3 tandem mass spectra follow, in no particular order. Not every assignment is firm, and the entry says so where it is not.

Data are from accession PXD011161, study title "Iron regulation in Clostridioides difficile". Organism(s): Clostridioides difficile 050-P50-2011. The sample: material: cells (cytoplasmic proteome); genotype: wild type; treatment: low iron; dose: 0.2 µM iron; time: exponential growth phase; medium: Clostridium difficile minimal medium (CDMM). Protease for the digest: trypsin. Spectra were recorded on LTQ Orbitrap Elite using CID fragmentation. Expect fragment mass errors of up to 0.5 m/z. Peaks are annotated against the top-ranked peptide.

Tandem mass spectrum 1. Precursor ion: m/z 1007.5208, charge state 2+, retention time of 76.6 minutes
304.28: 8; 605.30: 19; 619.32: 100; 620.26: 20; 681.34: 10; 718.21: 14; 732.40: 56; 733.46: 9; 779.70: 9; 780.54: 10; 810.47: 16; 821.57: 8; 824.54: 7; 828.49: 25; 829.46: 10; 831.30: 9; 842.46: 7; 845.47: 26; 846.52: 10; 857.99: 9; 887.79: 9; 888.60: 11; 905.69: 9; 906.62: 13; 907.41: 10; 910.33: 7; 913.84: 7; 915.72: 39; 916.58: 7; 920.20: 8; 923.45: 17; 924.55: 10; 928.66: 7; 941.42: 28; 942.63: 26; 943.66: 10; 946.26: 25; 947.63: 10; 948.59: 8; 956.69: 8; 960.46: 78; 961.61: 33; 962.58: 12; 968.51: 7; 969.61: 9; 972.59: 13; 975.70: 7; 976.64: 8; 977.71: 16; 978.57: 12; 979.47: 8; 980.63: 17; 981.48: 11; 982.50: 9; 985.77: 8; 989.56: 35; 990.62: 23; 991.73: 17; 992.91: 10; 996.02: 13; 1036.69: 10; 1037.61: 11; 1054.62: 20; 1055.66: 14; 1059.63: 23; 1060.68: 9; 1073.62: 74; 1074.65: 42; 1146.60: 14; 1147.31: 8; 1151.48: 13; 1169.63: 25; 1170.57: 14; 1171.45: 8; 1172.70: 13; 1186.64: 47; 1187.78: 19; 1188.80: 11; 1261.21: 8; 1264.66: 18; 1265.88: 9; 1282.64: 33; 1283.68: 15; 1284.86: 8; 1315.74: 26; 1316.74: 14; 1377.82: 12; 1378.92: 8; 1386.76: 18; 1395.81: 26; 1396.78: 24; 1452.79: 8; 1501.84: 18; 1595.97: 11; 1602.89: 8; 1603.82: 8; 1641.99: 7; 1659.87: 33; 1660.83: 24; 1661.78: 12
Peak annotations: 304.28 y2+, 619.32 y5+, 620.26 y5+ isotope, 681.34 b8-H2O+, 732.40 y6+, 733.46 y6+ isotope, 810.47 b9-H2O+, 821.57 y15-H2O++, 828.49 b9+, 829.46 b9+ isotope, 845.47 y7+, 846.52 y7+ isotope, 915.72 y17++, 923.45 b10-H2O+, 924.55 b10-H2O+ isotope, 941.42 b10+, 960.46 y8+, 961.61 y8+ isotope, 1036.69 b11-H2O+, 1054.62 b11+, 1055.66 b11+ isotope, 1073.62 y9+, 1074.65 y9+ isotope, 1169.63 b12+, 1170.57 b12+ isotope, 1186.64 y10+, 1187.78 y10+ isotope, 1264.66 b13-H2O+, 1282.64 b13+, 1283.68 b13+ isotope, 1315.74 y11+, 1316.74 y11+ isotope, 1377.82 b14-H2O+, 1378.92 b14-H2O+ isotope, 1386.76 y12+, 1395.81 b14+, 1396.78 b14+ isotope, 1452.79 b15+, 1501.84 y13+, 1595.97 b16+, 1602.89 y14+, 1603.82 y14+ isotope, 1659.87 y15+, 1660.83 y15+ isotope
First choice: ALGIGTDAEIIDLLGE[+14.0157]DER (confidence 75%); alternatively ALGIGTDAEIIDLLGEDE[+14.0157]R (confidence 10%); alternatively ALGIGTDAEIIDLLGED[+14.0157]ER (confidence 5%)
The site of the modification is ambiguous.
From protein: DNA-directed RNA polymerase subunit beta (rpoB, Q18CF1) | Location: 197-215 | Precursor neutral mass: 2013.027 Da

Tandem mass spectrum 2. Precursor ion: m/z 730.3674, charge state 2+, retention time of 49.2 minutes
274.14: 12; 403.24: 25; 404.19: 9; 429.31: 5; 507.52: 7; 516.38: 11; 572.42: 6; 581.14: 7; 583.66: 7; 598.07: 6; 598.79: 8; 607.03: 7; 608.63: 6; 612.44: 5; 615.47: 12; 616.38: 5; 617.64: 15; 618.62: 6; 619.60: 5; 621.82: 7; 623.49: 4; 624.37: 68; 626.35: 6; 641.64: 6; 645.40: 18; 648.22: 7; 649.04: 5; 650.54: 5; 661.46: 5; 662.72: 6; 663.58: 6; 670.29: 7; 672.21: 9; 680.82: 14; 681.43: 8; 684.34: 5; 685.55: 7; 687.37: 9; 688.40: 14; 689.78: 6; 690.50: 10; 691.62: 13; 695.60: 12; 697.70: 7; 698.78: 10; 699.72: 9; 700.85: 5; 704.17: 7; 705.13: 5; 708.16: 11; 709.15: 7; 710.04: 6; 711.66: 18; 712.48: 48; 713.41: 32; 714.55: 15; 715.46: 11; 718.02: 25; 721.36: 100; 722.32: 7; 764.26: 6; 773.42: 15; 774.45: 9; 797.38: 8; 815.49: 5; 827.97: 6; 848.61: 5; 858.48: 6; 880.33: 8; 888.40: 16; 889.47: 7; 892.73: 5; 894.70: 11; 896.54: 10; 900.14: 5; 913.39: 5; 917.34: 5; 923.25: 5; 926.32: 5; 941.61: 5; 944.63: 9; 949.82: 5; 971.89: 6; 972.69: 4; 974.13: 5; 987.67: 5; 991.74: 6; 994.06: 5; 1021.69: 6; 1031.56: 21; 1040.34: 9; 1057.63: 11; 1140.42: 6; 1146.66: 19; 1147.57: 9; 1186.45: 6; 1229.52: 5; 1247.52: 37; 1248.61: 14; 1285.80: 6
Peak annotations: 274.14 y2+, 403.24 y3+, 404.19 y3+ isotope, 429.31 b4+, 516.38 y4+ or y8++, 572.42 b5+, 615.47 y10-H2O++, 624.37 y10++, 645.40 y5+, 680.82 y11++, 687.37 b6+, 721.36 prec-H2O++, 773.42 y6+, 774.45 y6+ isotope, 797.38 b7-H2O+, 815.49 b7+, 888.40 y7+, 889.47 y7+ isotope, 926.32 b8-H2O+, 1031.56 y8+, 1057.63 b9+, 1146.66 y9+, 1147.57 y9+ isotope, 1229.52 y10-H2O+, 1247.52 y10+, 1248.61 y10+ isotope
First choice: VLTDE[+14.0157]DQEIEVR (confidence 90%)
Molecular formula: C61H102N16O25 | Precursor error: +0.0 ppm | From protein: DNA-directed RNA polymerase subunit beta (rpoB, Q18CF1) | Location: 1157-1168 | Precursor neutral mass: 1458.720 Da | Stretches of unproven order: E8-I9, V11-R12

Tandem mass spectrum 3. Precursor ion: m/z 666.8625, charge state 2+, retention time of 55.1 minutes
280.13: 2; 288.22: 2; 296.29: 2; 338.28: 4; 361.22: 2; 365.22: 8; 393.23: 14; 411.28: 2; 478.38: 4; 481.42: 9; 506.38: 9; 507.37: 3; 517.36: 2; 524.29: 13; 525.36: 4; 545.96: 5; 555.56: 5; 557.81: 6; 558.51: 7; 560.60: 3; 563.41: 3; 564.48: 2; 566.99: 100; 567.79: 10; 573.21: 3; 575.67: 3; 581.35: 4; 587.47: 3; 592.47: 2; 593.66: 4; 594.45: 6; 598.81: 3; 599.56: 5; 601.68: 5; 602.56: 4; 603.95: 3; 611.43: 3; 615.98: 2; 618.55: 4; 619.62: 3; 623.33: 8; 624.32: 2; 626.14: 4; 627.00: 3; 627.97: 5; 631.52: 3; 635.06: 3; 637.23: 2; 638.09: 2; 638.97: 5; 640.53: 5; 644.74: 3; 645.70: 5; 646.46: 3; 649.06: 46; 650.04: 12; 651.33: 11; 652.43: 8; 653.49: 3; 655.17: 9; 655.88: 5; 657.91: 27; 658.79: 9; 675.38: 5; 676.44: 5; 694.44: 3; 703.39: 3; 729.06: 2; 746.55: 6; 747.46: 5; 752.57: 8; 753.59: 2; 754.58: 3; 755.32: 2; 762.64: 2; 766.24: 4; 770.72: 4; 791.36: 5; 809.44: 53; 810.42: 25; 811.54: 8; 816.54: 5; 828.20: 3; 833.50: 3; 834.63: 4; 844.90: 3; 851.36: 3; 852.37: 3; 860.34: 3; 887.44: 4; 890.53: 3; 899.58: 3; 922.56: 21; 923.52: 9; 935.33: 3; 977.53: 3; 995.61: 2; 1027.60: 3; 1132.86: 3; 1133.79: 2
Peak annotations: 280.13 b3-H2O+, 338.28 y2+, 393.23 b4-H2O+, 411.28 b4+, 481.42 y3+, 506.38 b5-H2O+, 507.37 b5-H2O+ isotope, 524.29 b5+, 525.36 b5+ isotope, 563.41 b6-H2O+, 566.99 y10++, 581.35 b6+, 594.45 y4+, 651.33 y5+, 657.91 prec-H2O++, 752.57 y6+, 753.59 y6+ isotope, 809.44 y7+, 810.42 y7+ isotope, 922.56 y8+, 923.52 y8+ isotope, 995.61 b10+
First choice: EAPIIGTGIE[+14.0157]YR (confidence 90%)
Molecular formula: C60H97N15O19 | Precursor error: +1.4 ppm | From protein: DNA-directed RNA polymerase subunit beta (rpoB, Q18CF1) | Location: 675-686 | Precursor neutral mass: 1331.710 Da | Stretches of unproven order: E1-A2, P3-I4, Y11-R12